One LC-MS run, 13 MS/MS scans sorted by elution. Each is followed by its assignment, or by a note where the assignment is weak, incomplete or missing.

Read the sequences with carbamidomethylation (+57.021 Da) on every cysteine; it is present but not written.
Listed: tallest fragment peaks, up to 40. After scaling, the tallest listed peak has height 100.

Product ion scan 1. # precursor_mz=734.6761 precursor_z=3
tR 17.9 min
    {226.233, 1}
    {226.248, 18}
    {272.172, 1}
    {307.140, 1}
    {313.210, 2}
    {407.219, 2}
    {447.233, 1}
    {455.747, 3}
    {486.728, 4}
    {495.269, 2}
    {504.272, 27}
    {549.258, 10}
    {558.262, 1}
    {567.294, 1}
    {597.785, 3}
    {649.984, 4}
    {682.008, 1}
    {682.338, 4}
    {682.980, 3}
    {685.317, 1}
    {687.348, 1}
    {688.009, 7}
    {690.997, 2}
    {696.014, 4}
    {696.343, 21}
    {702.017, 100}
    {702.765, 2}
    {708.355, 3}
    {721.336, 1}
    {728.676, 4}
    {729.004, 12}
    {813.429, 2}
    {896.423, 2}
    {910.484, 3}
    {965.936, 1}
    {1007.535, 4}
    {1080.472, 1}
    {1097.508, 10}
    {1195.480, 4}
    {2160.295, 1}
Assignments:
272.172	y2
813.429	y8
407.219	y8++
910.484	y9
455.747	y9++
1007.535	y10
504.272	y10++
313.210	b2
1195.480	b11
965.936	b19++
447.233	y9-NH3++
495.269	y10-H2O++
567.294	y12-H3PO4++
896.423	y19-H3PO4++
1097.508	b11-H3PO4
549.258	b11-H3PO4++
597.785	b12-H3PO4++
702.017	parent-H3PO4+++
728.676	parent-H2O+++
729.004	parent-NH3+++
Sequences that fit:
#1 RREESGAANGS[Phospho]PPPSGGSRPR | 0.85
#2 anything else | 0.15
Elemental formula: C84H141N34O34P
Precursor mass error: -1.0 ppm
Observed mass: 2201.006 Da

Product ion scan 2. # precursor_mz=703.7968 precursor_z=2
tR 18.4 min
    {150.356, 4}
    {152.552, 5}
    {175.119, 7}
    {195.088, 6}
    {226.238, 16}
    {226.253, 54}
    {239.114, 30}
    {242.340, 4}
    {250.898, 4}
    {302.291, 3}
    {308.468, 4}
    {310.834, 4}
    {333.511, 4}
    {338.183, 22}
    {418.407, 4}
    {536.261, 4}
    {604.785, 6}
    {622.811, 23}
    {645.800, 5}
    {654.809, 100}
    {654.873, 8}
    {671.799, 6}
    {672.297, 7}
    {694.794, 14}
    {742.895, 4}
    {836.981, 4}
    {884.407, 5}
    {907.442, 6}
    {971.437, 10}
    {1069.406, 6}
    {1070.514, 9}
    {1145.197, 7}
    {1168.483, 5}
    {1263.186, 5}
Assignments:
175.119	y1
1069.406	y8
1168.483	y9
239.114	b2
338.183	b3
884.407	y7-H3PO4
971.437	y8-H3PO4
1070.514	y9-H3PO4
654.809	parent-H3PO4++
671.799	parent-CH4SO++
694.794	parent-H2O++
672.297	parent-CH4SO++ iso1
Sequences that fit:
#1 THVSHDIQM[Oxidation]S[Phospho]R | 0.85
#2 anything else | 0.15
Elemental formula: C53H88N19O22PS
Precursor mass error: -1.4 ppm
Observed mass: 1405.579 Da

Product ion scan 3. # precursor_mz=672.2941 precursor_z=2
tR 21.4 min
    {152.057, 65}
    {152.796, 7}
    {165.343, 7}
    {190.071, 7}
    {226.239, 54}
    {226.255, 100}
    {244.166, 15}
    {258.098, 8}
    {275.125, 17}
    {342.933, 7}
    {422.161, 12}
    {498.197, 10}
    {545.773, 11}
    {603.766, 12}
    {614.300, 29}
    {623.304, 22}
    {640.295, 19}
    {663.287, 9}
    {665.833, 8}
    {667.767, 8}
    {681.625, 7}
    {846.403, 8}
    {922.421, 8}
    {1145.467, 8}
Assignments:
244.166	y2
498.197	y4
922.421	y8
603.766	y10++
275.125	b2
422.161	b3
623.304	parent-H3PO4++
640.295	parent-CH4SO++
663.287	parent-H2O++
Sequences that fit:
#1 HHM[Oxidation]PVIDSS[Phospho]PK | 0.65
#2 HHM[Oxidation]PVIDS[Phospho]SPK | 0.35
Same sequence; the site is what is uncertain.
Observed mass: 1342.574 Da

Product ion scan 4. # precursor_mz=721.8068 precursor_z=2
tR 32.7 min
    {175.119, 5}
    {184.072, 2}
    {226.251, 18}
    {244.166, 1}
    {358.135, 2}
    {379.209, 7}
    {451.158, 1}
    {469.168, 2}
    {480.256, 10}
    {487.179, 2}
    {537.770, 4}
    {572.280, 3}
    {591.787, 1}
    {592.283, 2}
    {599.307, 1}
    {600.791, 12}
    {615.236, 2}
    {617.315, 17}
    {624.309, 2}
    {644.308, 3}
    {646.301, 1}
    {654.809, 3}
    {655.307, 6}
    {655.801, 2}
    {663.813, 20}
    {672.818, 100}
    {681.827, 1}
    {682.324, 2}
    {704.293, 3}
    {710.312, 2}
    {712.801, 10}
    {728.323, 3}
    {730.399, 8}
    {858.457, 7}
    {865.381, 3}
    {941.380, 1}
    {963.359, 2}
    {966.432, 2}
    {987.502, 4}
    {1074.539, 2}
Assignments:
175.119	y1
379.209	y3
480.256	y4
617.315	y5
730.399	y6
858.457	y7
987.502	y8
1074.539	y9
537.770	y9++
963.359	b9
599.307	y5-H2O
572.280	y10-H3PO4++
600.791	y11-H3PO4++
644.308	y12-H3PO4++
184.072	b3-H2O
358.135	b5-H3PO4
487.179	b6-H3PO4
615.236	b7-H3PO4
728.323	b8-H3PO4
865.381	b9-H3PO4
966.432	b10-H3PO4
672.818	parent-H3PO4++
712.801	parent-H2O++
Sequences that fit:
#1 GSGS[Phospho]SEQLHTGFR | 0.98
Elemental formula: C56H88N19O24P
Precursor mass error: +0.2 ppm
Observed mass: 1441.599 Da

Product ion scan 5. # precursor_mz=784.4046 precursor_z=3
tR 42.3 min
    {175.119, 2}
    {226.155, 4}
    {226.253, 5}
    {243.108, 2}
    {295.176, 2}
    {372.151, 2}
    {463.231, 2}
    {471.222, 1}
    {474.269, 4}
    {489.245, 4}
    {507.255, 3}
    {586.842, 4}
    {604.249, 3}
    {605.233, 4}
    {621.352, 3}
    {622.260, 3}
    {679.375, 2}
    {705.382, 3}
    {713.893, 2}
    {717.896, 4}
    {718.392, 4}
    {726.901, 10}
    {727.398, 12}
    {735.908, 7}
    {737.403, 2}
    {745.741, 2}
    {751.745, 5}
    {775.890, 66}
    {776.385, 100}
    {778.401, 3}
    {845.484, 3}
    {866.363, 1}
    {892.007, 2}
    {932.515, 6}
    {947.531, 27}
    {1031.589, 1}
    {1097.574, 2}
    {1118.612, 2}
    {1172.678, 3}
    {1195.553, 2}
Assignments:
175.119	y1
845.484	y8
932.515	y9
1031.589	y10
1118.612	y11
679.375	y14++
892.007	y18++
866.363	b8
471.222	b5-H3PO4
751.745	parent-H3PO4+++
778.401	parent-H2O+++
Sequences that fit:
#1 KDGTS[Phospho]PTVKPAASVSGGVETVKR | 0.80
#2 KDGT[Phospho]SPTVKPAASVSGGVETVKR | 0.10
Same sequence; the site is what is uncertain.
Observed mass: 2350.192 Da

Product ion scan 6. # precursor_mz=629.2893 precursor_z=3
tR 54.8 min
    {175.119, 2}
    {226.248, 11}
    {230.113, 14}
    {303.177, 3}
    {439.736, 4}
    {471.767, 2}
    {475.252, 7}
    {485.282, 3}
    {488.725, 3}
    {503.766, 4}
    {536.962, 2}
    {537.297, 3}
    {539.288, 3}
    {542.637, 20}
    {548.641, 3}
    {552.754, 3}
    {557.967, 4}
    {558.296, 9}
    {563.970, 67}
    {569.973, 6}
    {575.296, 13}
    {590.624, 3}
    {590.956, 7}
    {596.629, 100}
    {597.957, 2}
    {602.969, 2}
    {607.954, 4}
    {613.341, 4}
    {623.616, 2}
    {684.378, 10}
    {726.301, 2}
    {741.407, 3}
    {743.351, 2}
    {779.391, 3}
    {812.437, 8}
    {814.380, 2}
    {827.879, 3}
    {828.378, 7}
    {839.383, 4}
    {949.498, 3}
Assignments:
175.119	y1
303.177	y2
726.301	b6
839.383	b7
488.725	b8++
552.754	b9++
485.282	y4-H3PO4
613.341	y5-H3PO4
684.378	y6-H3PO4
812.437	y7-H3PO4
949.498	y8-H3PO4
475.252	y8-H3PO4++
741.407	b7-H3PO4
439.736	b8-H3PO4++
503.766	b9-H3PO4++
539.288	b10-H3PO4++
743.351	b13-H3PO4++
596.629	parent-H3PO4+++
607.954	parent-CH4SO+++
623.616	parent-NH3+++
Sequences that fit:
#1 RALS[Phospho]M[Oxidation]AIHQAQLS[Phospho]QR | 0.99
Elemental formula: C71H126N26O28P2S
Precursor mass error: +1.6 ppm
Observed mass: 1884.846 Da

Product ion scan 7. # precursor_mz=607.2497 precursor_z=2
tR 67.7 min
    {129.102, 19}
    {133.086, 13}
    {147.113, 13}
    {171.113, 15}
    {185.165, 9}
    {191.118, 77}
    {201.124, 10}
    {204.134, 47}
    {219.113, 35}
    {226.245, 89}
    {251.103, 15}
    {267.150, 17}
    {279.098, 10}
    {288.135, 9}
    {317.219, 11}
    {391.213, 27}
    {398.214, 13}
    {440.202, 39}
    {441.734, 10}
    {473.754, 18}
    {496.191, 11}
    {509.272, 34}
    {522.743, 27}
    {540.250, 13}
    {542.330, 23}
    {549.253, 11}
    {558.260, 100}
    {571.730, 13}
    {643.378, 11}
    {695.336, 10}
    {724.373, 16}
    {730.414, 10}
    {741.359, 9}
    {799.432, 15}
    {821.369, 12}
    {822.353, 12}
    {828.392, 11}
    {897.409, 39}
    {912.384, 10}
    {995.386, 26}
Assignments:
147.113	y1
204.134	y2
317.219	y3
741.359	y7
828.392	y8
995.386	y9
571.730	y10++
219.113	b2
129.102	y1-H2O
542.330	y6-H3PO4
643.378	y7-H3PO4
730.414	y8-H3PO4
897.409	y9-H3PO4
522.743	y10-H3PO4++
288.135	b3-H3PO4
912.384	b9-H3PO4
191.118	a2
558.260	parent-H3PO4++
171.113	int(LG)
Sequences that fit:
#1 AFS[Phospho]STGS[Phospho]VLGK | 0.90
#2 AFS[Phospho]ST[Phospho]GSVLGK | 0.05
Same sequence; the site is what is uncertain.
Elemental formula: C46H78N12O22P2
Precursor mass error: +1.6 ppm
Observed mass: 1212.485 Da

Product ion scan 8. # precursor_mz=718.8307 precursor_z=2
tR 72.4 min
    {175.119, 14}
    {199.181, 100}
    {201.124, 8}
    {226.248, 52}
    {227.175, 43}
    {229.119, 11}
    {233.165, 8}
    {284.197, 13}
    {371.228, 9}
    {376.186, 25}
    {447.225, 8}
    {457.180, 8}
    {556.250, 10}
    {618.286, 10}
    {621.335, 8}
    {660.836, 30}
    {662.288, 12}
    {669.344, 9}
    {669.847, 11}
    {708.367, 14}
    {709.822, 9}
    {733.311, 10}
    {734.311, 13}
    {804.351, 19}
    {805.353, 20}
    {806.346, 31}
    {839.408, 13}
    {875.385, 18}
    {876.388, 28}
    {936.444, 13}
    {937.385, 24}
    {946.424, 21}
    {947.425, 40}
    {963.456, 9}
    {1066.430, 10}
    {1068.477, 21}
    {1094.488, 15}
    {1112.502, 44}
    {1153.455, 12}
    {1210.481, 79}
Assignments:
175.119	y1
457.180	y3
556.250	y4
806.346	y6
937.385	y7
1066.430	y8
1153.455	y9
1210.481	y10
662.288	y11++
227.175	b2
284.197	b3
371.228	b4
621.335	y5-H3PO4
708.367	y6-H3PO4
839.408	y7-H3PO4
1112.502	y10-H3PO4
199.181	a2
709.822	parent-H2O++
201.124	int(VT)
Sequences that fit:
#1 LLGSEMSYVTT[Phospho]R | 0.55
#2 LLGSEMSYVT[Phospho]TR | 0.40
Same sequence; the site is what is uncertain.
Observed mass: 1435.647 Da

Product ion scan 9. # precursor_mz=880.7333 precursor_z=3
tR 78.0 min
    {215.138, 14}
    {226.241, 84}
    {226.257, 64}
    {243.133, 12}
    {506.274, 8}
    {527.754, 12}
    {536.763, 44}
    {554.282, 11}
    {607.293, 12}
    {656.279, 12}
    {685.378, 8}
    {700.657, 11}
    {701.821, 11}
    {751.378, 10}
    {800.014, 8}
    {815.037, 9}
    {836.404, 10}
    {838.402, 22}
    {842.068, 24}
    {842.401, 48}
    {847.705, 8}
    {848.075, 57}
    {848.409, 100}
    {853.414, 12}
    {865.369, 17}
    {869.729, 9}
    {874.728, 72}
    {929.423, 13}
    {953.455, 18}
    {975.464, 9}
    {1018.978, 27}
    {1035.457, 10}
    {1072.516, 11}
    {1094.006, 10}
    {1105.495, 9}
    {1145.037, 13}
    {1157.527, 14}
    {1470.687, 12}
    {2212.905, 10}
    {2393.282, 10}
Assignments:
506.274	y4
751.378	y7
838.402	y8
975.464	y9
1072.516	y10
536.763	y10++
701.821	y14++
243.133	b2
685.378	b6
527.754	y10-H2O++
865.369	y17-H3PO4++
929.423	y18-H3PO4++
1094.006	y21-H3PO4++
554.282	b5-H2O
1470.687	b14-H3PO4
1018.978	b20-H3PO4++
215.138	a2
848.075	parent-H3PO4+++
874.728	parent-H2O+++
848.409	parent-H3PO4+++ iso1
Sequences that fit:
#1 ELLSELKS[Phospho]EEGDGTPHSSASPFSR | 0.85
#2 anything else | 0.15
Elemental formula: C108H171N30O45P
Precursor mass error: +1.1 ppm
Observed mass: 2639.178 Da

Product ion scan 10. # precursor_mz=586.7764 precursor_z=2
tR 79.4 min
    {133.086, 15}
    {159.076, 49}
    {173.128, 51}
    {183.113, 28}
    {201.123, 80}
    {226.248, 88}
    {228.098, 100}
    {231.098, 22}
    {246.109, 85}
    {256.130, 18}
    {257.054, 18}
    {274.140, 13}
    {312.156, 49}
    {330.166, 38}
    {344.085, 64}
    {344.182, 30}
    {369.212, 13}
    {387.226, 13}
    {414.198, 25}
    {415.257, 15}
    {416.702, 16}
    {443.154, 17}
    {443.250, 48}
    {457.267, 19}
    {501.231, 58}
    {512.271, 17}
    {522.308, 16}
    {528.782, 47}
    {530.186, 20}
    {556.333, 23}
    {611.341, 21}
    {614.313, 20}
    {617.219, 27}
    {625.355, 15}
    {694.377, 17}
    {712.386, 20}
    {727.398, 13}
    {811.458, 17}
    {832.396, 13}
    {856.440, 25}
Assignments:
257.054	y2
344.085	y3
443.154	y4
530.186	y5
617.219	y6
201.123	b2
330.166	b3
443.250	b4
556.333	b5
159.076	y2-H3PO4
246.109	y3-H3PO4
183.113	b2-H2O
312.156	b3-H2O
625.355	b6-H2O
712.386	b7-H2O
811.458	b8-H2O
173.128	a2
415.257	a4
231.098	int(TE)
256.130	int(SSV-H2O)
274.140	int(SSV)
344.182	int(TEL)
387.226	int(LSSV)
457.267	int(TELL)
Sequences that fit:
#1 VTELLSSVSS[Phospho]A | 0.98
Elemental formula: C46H82N11O22P
Precursor mass error: +0.8 ppm
Observed mass: 1171.538 Da

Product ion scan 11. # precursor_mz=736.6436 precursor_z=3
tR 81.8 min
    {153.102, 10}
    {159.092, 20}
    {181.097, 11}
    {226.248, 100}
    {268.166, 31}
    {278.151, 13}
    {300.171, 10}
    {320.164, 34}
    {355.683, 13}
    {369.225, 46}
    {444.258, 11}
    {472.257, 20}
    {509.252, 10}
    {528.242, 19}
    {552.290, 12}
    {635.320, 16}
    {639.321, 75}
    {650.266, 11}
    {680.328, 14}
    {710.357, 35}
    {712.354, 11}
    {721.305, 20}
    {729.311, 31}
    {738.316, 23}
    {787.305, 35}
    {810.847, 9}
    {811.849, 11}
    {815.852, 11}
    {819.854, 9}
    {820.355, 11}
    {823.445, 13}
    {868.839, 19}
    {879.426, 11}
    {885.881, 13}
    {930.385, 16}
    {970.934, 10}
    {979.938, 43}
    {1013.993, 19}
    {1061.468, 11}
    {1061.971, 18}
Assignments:
369.225	y3
650.266	y5
721.305	y6
787.305	y14++
868.839	y15++
472.257	b4
635.320	b5
552.290	y5-H3PO4
738.316	y14-H3PO4++
819.854	y15-H3PO4++
268.166	b3-H2O
444.258	a4
528.242	int(PSSQQ)
159.092	immonium W
820.355	y15-H3PO4++ iso1
Sequences that fit:
#1 ATLWYPSSQQS[Phospho]SAANS[Phospho]PPR | 0.55
#2 ATLWYPSSQQSS[Phospho]AANS[Phospho]PPR | 0.25
#3 ATLWYPSS[Phospho]QQSSAANS[Phospho]PPR | 0.05
#4 anything else | 0.15
Same sequence; the site is what is uncertain.
Observed mass: 2206.909 Da

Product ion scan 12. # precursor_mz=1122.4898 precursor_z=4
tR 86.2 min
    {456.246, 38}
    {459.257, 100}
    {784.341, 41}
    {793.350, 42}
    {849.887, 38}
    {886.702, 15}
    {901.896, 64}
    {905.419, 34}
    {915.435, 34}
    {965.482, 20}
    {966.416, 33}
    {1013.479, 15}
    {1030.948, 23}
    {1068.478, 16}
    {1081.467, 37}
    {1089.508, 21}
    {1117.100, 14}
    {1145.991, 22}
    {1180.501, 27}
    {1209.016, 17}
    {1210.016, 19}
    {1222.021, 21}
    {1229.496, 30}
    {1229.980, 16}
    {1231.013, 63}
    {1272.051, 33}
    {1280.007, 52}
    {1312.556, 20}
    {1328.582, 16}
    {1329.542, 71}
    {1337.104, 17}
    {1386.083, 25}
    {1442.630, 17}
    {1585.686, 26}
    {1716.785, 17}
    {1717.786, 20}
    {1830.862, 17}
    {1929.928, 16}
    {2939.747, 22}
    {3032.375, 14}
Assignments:
459.257	y4
905.419	y8
1068.478	y9
1312.556	y11
901.896	y16++
966.416	y17++
1030.948	y18++
1081.467	y19++
1145.991	y20++
1280.007	y22++
1329.542	y23++
886.702	y23+++
1386.083	y24++
1442.630	y25++
456.246	b5
1013.479	b10
1716.785	b17
1180.501	y21-H3PO4++
1231.013	y22-H3PO4++
1337.104	y24-H3PO4++
1585.686	b16-H2O
1717.786	b17 iso1
Sequences that fit:
#1 GVTPTPETETSEADTSLLVTS[Phospho]ETEEPNHAAEDYSETEPSQK | 0.90
Elemental formula: C183H285N46O83P
Precursor mass error: +1.5 ppm
Observed mass: 4485.930 Da

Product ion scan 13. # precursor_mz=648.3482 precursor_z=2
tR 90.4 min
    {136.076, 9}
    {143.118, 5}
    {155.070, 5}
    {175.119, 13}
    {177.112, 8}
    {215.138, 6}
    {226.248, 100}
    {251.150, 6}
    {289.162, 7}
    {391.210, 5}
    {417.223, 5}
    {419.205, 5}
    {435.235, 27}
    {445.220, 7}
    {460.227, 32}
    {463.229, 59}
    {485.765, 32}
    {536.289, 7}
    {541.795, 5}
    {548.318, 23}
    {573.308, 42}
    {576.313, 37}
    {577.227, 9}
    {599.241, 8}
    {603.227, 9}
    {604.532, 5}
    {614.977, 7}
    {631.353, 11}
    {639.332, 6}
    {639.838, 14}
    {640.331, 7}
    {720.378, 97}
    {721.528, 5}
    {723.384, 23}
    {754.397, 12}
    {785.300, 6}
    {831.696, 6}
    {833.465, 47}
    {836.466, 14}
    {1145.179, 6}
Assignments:
175.119	y1
289.162	y2
460.227	y4
573.308	y5
720.378	y6
833.465	y7
485.765	y8++
536.289	y9++
463.229	b4
576.313	b5
723.384	b6
836.466	b7
445.220	b4-H2O
435.235	a4
548.318	a5
639.332	parent-H2O++
639.838	parent-NH3++
215.138	int(LT)
251.150	int(HL)
Sequences that fit:
#1 [Gln->pyro-Glu]-QLTHLFLGNNR | 0.99
Elemental formula: C58H90N18O16
Precursor mass error: +2.8 ppm
Observed mass: 1294.682 Da

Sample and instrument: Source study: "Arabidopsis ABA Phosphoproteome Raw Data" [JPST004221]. Sample origin: Arabidopsis thaliana. Conditions of this sample: strain: Col-0; genotype: wild type; material: root; treatment: abscisic acid (ABA); dose: 50 µM; time: 0 min; extract: phosphopeptide enrichment (HAMMOC). Proteolysis was carried out with trypsin. Mass spectrometer Q Exactive, fragmentation HCD.